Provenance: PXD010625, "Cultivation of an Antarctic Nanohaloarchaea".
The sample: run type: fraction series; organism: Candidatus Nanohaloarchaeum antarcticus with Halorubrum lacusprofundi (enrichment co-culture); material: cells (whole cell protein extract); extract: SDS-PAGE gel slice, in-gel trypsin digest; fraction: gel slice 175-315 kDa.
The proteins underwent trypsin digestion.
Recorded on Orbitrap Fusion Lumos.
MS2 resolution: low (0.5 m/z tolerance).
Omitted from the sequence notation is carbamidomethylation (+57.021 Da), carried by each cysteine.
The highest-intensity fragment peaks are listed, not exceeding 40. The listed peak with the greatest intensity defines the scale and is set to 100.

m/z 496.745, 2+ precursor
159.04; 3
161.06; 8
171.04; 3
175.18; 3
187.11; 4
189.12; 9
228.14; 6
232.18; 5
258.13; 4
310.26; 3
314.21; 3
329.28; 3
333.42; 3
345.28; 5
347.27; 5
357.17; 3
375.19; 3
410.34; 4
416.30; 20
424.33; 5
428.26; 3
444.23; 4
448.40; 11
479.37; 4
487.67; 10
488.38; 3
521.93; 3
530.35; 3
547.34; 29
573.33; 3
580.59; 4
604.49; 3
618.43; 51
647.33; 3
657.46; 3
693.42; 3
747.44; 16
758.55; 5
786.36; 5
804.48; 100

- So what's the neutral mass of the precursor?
  991.475 Da [(m/z − 1.00728) × 2].

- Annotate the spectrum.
  175.18 [y(1)], 232.18 [y(2)], 345.28 [y(3)], 416.30 [y(4)], 547.34 [y(5)], 618.43 [y(6)], 747.44 [y(7)], 804.48 [y(8)], 189.12 [b(2)], 375.19 [b(4)], 530.35 [y(5)-NH3], 786.36 [y(8)-H2O], 171.04 [b(2)-H2O], 228.14 [b(3)-H2O], 357.17 [b(4)-H2O], 428.26 [b(5)-H2O], 161.06 [a(2)], 347.27 [a(4)], 487.67 [prec-H2O²⁺]

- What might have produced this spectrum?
  STGEAMAIGR
Est. probability: 0.99

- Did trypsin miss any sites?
  None present.

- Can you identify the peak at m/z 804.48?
  The identity of the m/z 804.48 peak is y(8): the last 8 residues (GEAMAIGR), charge 1+.

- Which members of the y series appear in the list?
  y1, y2, y3, y4, y5, y6, y7 and y8.

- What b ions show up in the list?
  b2 and b4.